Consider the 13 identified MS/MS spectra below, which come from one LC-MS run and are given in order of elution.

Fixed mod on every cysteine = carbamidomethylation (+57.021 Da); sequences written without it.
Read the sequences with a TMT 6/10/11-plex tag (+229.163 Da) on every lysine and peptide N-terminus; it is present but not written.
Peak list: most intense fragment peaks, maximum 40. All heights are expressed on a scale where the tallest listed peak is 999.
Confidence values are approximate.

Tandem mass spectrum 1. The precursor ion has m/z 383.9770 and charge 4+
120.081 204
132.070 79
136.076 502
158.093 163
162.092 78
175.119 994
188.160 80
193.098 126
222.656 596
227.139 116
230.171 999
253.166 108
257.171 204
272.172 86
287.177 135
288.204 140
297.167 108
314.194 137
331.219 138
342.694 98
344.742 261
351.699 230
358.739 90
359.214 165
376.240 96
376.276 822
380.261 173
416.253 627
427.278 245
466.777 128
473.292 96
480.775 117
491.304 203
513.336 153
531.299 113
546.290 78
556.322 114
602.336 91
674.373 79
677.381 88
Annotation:
175.12	y(1) +R
331.22	y(2) +R
222.66	y(3)(2+) +L
287.18	y(4)(2+) +E
351.70	y(5)(2+) +E
359.21	b(1) +E
358.74	b(2)(2+) +K
416.25	b(3)(2+) +D
480.78	b(4)(2+) +E
158.09	y(1)-17
314.19	y(2)-17
427.28	y(3)-17
556.32	y(4)-17
342.69	y(5)-18(2+)
473.29	internal-KD
602.34	internal-KDE
230.17	tag ion
Hits:
1. EKDEELRR: very high, 99%
Precursor mass error: +4.2 ppm

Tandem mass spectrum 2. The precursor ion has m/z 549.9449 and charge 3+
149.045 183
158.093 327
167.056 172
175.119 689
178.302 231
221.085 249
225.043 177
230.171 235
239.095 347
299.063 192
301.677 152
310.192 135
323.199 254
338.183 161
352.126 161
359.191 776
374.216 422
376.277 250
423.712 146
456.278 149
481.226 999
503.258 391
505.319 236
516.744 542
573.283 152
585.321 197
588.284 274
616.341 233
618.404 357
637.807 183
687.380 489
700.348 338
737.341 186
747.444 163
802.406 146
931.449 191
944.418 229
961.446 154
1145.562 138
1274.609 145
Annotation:
175.12	y(1) +R
374.22	y(3) +QA
503.26	y(4) +E
616.34	y(5) +L
687.38	y(6) +A
802.41	y(7) +D
931.45	y(8) +E
301.68	b(3)(2+) +SRE
359.19	b(4)(2+) +D
423.71	b(5)(2+) +E
961.45	b(6) +D
481.23	b(6)(2+)
516.74	b(7)(2+) +A
1145.56	b(8) +L
573.28	b(8)(2+)
1274.61	b(9) +E
637.81	b(9)(2+)
158.09	y(1)-17
456.28	b(2)-17
585.32	b(3)-17
700.35	b(4)-17
944.42	b(6)-17
230.17	tag ion
Hits:
1. SREDEDALEQAR: very high, 99%
Precursor mass error: +4.0 ppm | Protein: Bromodomain-containing protein 4 (Brd4, Q9ESU6) | Organism: Mus musculus

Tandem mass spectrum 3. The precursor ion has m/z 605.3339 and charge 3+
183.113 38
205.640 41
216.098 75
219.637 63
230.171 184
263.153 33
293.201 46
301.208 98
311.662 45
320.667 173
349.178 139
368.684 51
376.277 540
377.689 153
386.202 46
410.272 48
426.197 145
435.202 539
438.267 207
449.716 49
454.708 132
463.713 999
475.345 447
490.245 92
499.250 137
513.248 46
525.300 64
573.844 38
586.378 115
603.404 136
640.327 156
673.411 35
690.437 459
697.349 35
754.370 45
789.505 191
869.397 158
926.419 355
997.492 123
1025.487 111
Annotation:
376.28	y(1) +K
475.35	y(2) +V
603.40	y(3) +Q
690.44	y(4) +S
789.51	y(5) +V
301.21	b(1) +A
438.27	b(2) +H
219.64	b(2)(2+)
525.30	b(3) +S
263.15	b(3)(2+)
640.33	b(4) +D
320.67	b(4)(2+)
697.35	b(5) +G
349.18	b(5)(2+)
754.37	b(6) +G
377.69	b(6)(2+)
869.40	b(7) +D
435.20	b(7)(2+)
926.42	b(8) +G
463.71	b(8)(2+)
1025.49	b(9) +V
513.25	b(9)(2+)
586.38	y(3)-17
673.41	y(4)-17
311.66	b(4)-18(2+)
368.68	b(6)-18(2+)
426.20	b(7)-18(2+)
454.71	b(8)-18(2+)
410.27	a(2)
997.49	a(9)
216.10	internal-SQ
230.17	tag ion
Hits:
1. AHSDGGDGVVSQVK: very high, 99%
Precursor mass error: +3.5 ppm | Protein: Contactin-1 (Cntn1, P12960) | Organism: Mus musculus

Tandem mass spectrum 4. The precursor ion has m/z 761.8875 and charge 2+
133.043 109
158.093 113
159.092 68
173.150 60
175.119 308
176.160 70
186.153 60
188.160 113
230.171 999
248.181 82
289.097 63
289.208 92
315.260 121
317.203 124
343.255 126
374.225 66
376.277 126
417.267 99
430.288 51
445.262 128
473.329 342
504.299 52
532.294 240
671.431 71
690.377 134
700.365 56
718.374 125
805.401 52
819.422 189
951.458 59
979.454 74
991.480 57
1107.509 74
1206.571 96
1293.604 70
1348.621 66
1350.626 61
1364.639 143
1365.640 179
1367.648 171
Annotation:
175.12	y(1) +R
805.40	y(6)
991.48	y(7) +W
1206.57	y(10) +GAS
317.20	b(1) +S
374.23	b(2) +G
445.26	b(3) +A
532.29	b(4) +S
718.37	b(5) +W
819.42	b(6) +T
979.45	b(7) +C
1107.51	b(8) +Q
158.09	y(1)-17
700.37	b(5)-18
289.21	a(1)
417.27	a(3)
504.30	a(4)
690.38	a(5)
951.46	a(7)
133.04	immonium C(cam)
159.09	immonium W
230.17	tag ion
Hits:
1. SGASWTCQQLR: very high, 99%
Precursor mass error: +2.9 ppm | Protein: Large ribosomal subunit protein uL29m (Mrpl47, Q8K2Y7) | Organism: Mus musculus

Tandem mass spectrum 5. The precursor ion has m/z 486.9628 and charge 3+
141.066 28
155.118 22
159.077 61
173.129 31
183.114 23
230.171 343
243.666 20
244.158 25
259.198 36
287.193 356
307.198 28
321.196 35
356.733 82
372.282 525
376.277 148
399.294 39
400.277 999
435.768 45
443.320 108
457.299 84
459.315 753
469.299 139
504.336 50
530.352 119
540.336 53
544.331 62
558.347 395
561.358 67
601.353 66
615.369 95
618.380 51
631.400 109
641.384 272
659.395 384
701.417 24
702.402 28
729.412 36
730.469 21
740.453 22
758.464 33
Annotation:
376.28	y(1) +K
504.34	y(2) +Q
558.35	b(3) +TQV
659.40	b(4) +T
244.16	y(2)-17(2+)
321.20	y(4)-17(2+)
540.34	b(3)-18
641.38	b(4)-18
530.35	a(3)
631.40	a(4)
230.17	tag ion
Hits:
1. TQVTAAGPQK: high, 85%
2. something unlisted: very low, 15%
Precursor mass error: +4.0 ppm | Protein: YEATS domain-containing protein 2 (Yeats2, Q3TUF7) | Organism: Mus musculus

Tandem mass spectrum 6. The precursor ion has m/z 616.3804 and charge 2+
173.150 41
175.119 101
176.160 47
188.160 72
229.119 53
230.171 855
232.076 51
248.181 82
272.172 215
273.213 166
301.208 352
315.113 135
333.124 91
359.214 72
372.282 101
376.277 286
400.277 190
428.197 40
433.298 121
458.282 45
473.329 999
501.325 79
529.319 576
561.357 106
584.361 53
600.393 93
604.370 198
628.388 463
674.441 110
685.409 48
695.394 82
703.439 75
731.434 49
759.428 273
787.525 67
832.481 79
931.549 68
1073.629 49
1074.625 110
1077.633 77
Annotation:
376.28	y(1) +K
473.33	y(2) +P
604.37	y(3) +M
703.44	y(4) +V
832.48	y(5) +E
931.55	y(6) +V
301.21	b(1) +A
400.28	b(2) +V
529.32	b(3) +E
628.39	b(4) +V
759.43	b(5) +M
273.21	a(1)
372.28	a(2)
501.33	a(3)
600.39	a(4)
731.43	a(5)
229.12	internal-VE
230.17	tag ion
Hits:
1. AVEVMPK: very high, 99%
Precursor mass error: +4.1 ppm

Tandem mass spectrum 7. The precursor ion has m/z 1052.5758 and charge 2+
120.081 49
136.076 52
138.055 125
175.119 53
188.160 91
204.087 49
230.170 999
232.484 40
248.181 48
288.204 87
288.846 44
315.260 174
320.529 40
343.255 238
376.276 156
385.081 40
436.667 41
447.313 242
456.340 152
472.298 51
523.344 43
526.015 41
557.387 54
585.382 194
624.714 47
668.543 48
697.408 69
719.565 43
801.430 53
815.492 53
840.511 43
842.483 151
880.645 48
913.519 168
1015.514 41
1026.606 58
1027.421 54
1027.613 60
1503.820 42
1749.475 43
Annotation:
376.28	y(1) +K
447.31	y(2) +A
343.26	b(1) +L
456.34	b(2) +L
585.38	b(3) +E
842.48	b(5) +QE
913.52	b(6) +A
1026.61	b(7) +L
801.43	y(5)-17
315.26	a(1)
557.39	a(3)
230.17	tag ion
1027.61	b(7) 13C
Hits:
1. LLEQEALMEQQDAK: very high, 99%
Precursor mass error: +3.9 ppm | Protein: Formin-like protein 2 (Fmnl2, A2APV2) | Organism: Mus musculus

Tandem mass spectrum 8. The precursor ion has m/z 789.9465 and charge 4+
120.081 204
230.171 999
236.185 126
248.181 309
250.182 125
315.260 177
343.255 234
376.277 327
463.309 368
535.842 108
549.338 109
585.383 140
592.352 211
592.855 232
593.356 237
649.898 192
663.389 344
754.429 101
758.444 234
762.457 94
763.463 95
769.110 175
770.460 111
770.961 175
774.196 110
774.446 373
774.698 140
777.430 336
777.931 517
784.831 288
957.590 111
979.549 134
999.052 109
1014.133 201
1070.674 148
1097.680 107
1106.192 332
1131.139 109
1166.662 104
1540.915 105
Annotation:
376.28	y(1) +K
463.31	y(2) +S
592.35	y(3) +E
663.39	y(4) +A
762.46	y(5) +V
777.43	y(13)(2+)
343.26	b(1) +L
250.18	b(2)(2+) +R
315.26	a(1)
120.08	immonium F
230.17	tag ion
777.93	y(13)(2+) 13C
Hits:
1. LRM(+15.99)PTFGLSLLEPRPSGPEAVAESK: high, 90%
Precursor mass error: +4.8 ppm | Protein: Periaxin (Prx, O55103) | Organism: Mus musculus

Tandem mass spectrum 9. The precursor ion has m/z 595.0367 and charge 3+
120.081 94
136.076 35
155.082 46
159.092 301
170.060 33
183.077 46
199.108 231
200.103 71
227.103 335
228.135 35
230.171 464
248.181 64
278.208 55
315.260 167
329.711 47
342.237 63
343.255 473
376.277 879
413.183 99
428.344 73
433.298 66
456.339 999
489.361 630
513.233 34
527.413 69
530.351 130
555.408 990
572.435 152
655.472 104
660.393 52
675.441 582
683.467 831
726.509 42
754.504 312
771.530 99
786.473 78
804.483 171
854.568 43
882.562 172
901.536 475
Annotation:
376.28	y(1) +K
489.36	y(2) +L
675.44	y(3) +W
804.48	y(4) +E
901.54	y(5) +P
343.26	b(1) +I
456.34	b(2) +I
555.41	b(3) +V
683.47	b(4) +Q
754.50	b(5) +A
882.56	b(6) +Q
329.71	y(3)-17(2+)
786.47	y(4)-18
315.26	a(1)
428.34	a(2)
527.41	a(3)
655.47	a(4)
726.51	a(5)
854.57	a(6)
199.11	internal-PE-28
200.10	internal-QA
227.10	internal-PE
228.14	internal-VQ
413.18	internal-PEW
159.09	immonium W
230.17	tag ion
Hits:
1. IIVQAQPEWLK: very high, 99%
Precursor mass error: +4.1 ppm | Protein: Contactin-2 (Cntn2, Q61330) | Organism: Mus musculus

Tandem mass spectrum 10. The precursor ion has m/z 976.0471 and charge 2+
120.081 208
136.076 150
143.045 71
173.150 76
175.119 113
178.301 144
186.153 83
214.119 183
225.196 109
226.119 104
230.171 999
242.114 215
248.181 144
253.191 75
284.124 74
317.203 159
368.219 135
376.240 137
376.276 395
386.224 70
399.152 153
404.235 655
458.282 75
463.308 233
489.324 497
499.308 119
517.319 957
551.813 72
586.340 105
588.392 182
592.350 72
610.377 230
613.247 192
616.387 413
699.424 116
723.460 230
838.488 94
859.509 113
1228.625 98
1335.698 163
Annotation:
376.28	y(1) +K
463.31	y(2) +S
610.38	y(3) +F
723.46	y(4) +I
838.49	y(5) +D
1335.70	y(10)
317.20	b(1) +S
404.24	b(2) +S
517.32	b(3) +L
616.39	b(4) +V
1228.63	b(10)
386.22	b(2)-18
499.31	b(3)-18
376.24	a(2)
489.32	a(3)
588.39	a(4)
284.12	internal-PAD
399.15	internal-PADD
613.25	internal-PADDVD
120.08	immonium F
230.17	tag ion
Hits:
1. SSLVPADDVDIFSK: very high, 99%
Precursor mass error: +4.1 ppm

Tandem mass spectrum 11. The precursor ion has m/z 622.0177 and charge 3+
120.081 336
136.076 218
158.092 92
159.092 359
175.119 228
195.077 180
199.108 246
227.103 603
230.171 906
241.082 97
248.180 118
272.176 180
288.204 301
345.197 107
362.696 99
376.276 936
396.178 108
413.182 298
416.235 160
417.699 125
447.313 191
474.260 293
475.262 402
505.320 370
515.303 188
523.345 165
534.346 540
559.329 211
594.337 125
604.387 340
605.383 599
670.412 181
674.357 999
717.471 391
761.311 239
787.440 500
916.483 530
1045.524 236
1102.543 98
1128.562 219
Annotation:
376.28	y(1) +K
447.31	y(2) +A
534.35	y(3) +S
605.38	y(4) +A
559.33	b(3) +TID
674.36	b(4) +D
787.44	b(5) +L
916.48	b(6) +E
1045.52	b(7) +E
1128.56	b(8)-18
230.17	tag ion
Hits:
1. TIDDLEETLASAK: very high, 99%
Precursor mass error: +3.8 ppm | Protein: Isoform 2 of Tropomyosin beta chain (Tpm2, P58774-2) | Organism: Mus musculus

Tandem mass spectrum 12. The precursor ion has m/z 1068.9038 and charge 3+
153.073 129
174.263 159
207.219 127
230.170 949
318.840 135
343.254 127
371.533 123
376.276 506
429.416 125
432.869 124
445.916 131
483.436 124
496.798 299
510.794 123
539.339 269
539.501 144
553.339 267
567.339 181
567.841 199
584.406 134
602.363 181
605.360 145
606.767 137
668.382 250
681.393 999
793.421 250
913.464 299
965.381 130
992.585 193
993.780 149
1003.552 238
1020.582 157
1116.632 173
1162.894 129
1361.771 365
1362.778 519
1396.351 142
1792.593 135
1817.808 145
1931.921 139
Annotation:
376.28	y(1) +K
539.34	y(2) +Y
668.38	y(3) +E
913.46	y(5) +MN
1020.58	b(6)
510.79	b(6)(2+)
567.34	b(7)(2+) +I
1361.77	b(9) +ID
681.39	b(9)(2+)
793.42	b(4)-17
1003.55	b(6)-17
1116.63	b(7)-17
992.59	a(6)
230.17	tag ion
567.84	b(7)(2+) 13C
1362.78	b(9) 13C
Hits:
1. FNRYPLIIDPSGQATEFIMNEYK: high, 90%
Precursor mass error: +5.1 ppm | Protein: Cytoplasmic dynein 1 heavy chain 1 (Dync1h1, Q9JHU4) | Organism: Mus musculus

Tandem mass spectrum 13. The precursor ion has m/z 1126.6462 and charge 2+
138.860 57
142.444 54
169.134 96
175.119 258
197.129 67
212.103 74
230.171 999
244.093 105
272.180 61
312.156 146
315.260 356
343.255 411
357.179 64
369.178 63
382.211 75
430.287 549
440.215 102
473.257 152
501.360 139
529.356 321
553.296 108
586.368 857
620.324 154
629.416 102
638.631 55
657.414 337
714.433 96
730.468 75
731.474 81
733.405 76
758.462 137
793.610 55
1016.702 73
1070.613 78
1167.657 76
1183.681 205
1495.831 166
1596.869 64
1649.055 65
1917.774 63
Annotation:
175.12	y(1) +R
586.37	y(5)
1183.68	y(10)
343.26	b(1) +I
430.29	b(2) +S
529.36	b(3) +V
657.41	b(4) +Q
758.46	b(5) +T
315.26	a(1)
501.36	a(3)
629.42	a(4)
730.47	a(5)
169.13	internal-PV-28
197.13	internal-PV
244.09	internal-DQ
312.16	internal-PVD
357.18	internal-DQL
440.22	internal-PVDQ
553.30	internal-PVDQL
230.17	tag ion
Hits:
1. ISVQTPVDQLLQDGLQLR: high, 90%
Precursor mass error: +1.8 ppm | Protein: Myotubularin-related protein 5 (Sbf1, Q6ZPE2) | Organism: Mus musculus

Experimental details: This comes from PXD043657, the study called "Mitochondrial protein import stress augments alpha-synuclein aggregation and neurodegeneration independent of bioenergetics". Biological source: Mus musculus. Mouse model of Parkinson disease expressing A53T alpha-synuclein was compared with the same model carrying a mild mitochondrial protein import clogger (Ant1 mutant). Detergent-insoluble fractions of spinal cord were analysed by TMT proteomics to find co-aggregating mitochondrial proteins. The peptides come from proteins digested with trypsin. Measured on Orbitrap Fusion Lumos.